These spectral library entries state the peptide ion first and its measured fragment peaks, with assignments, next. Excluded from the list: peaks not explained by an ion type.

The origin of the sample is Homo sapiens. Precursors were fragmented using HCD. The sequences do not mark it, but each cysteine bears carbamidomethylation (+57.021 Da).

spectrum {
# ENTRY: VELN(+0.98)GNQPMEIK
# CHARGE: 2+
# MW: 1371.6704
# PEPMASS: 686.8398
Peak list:
229.117 = 999 b2; 201.123 = 676 a2;
617.330 = 539 y5; 1031.478 = 539 y9;
129.102 = 512 y1-H2O; 1144.563 = 279 y10;
147.112 = 176 y1; 260.195 = 165 y2;
215.138 = 129 int EL-CO; 916.450 = 128 y8;
102.055 = 121 Imm-E; 358.139 = 107 int PME;
572.785 = 101 y10++; 130.086 = 92 y1-NH3;
471.224 = 79 int PMEI; 101.071 = 79 Imm-Q;
728.364 = 77 y6-NH3; 226.117 = 75 int QP;
243.134 = 75 int EL; 859.424 = 69 y7
}
Reliability: 99%

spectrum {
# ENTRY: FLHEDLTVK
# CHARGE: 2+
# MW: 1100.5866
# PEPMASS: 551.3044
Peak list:
421.227 = 999 y7++; 120.082 = 801 Imm-F;
110.072 = 622 Imm-H; 147.114 = 579 y1;
233.166 = 549 a2; 704.386 = 528 y6;
841.446 = 516 y7; 130.087 = 488 y1-NH3;
129.103 = 487 y1-H2O; 382.138 = 350 int HED;
460.315 = 260 y4; 267.110 = 259 int HE;
575.344 = 250 y5; 495.222 = 250 int LHED;
398.221 = 241 b3; 246.183 = 217 y2;
838.414 = 166 b7-H2O; 364.127 = 163 int HED-H2O;
380.210 = 159 b3-H2O; 642.291 = 138 b5;
249.100 = 128 int HE-H2O; 347.231 = 124 y3;
251.152 = 124 int LH; 755.378 = 118 b6;
686.375 = 104 y6-H2O; 477.769 = 101 y8++;
412.221 = 99 y7-H2O++
}
Reliability: 99%

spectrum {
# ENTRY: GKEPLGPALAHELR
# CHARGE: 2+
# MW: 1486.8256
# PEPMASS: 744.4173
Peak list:
1173.669 = 999 y11; 963.537 = 769 y9;
587.340 = 716 y11++; 906.512 = 681 y8;
482.273 = 464 y9++; 315.166 = 400 b3;
186.124 = 360 b2; 625.340 = 312 y5;
183.149 = 307 int PL-CO; 288.202 = 248 y2;
297.155 = 245 b3-H2O; 110.072 = 242 Imm-H;
642.854 = 224 y12-H2O++; 1076.620 = 190 y10;
268.165 = 181 int PLG; 175.119 = 175 y1;
554.302 = 163 y4; 211.144 = 91 int PL;
226.118 = 82 int GPA; 525.304 = 79 b5;
169.097 = 66 b2-NH3; 538.810 = 57 y10++
}
Reliability: 99%

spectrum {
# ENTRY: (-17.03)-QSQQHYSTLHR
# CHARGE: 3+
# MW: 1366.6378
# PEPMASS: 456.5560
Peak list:
312.180 = 999 y2; 425.264 = 788 y3;
613.345 = 731 y5; 526.311 = 658 y4;
175.120 = 594 y1; 512.757 = 556 y8-NH3++;
309.120 = 548 b3-H2O; 776.408 = 531 y6;
171.077 = 469 a2; 450.880 = 466 p-NH3+++;
110.072 = 408 Imm-H; 576.786 = 373 y9-NH3++;
136.076 = 349 Imm-Y; 512.268 = 329 y8-H2O++;
199.073 = 321 b2; 327.132 = 208 b3;
755.318 = 157 b6; 156.594 = 106 y2++;
592.253 = 96 b5; 388.709 = 94 y6++;
213.136 = 89 y3++; 575.224 = 76 b5-NH3
}
Reliability: 99%

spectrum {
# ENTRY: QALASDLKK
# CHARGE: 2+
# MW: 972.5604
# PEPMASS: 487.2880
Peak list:
478.779 = 999 p-NH3++; 478.283 = 891 p-H2O++;
661.388 = 728 y6; 129.102 = 598 y1-H2O;
774.473 = 521 y7; 590.351 = 520 y5;
568.274 = 445 b6-H2O; 296.160 = 356 b3-NH3;
388.291 = 272 y3; 182.092 = 266 b2-H2O;
147.113 = 229 y1; 200.103 = 198 b2;
172.108 = 196 a2; 275.207 = 175 y2;
130.086 = 136 y1-NH3; 681.360 = 131 b7-H2O;
503.321 = 130 y4; 387.187 = 127 int LASD;
809.452 = 119 b8-H2O; 845.510 = 116 y8;
367.197 = 115 b4-NH3; 274.103 = 101 int ASD;
242.186 = 97 int LK; 185.129 = 95 int AL;
313.187 = 90 b3; 295.176 = 89 b3-H2O;
183.076 = 85 b2-NH3; 387.739 = 70 y7++;
331.197 = 68 y6++; 159.076 = 66 int AS;
131.082 = 62 int AS-CO; 366.214 = 62 b4-H2O;
157.134 = 61 int AL-CO
}
Reliability: 99%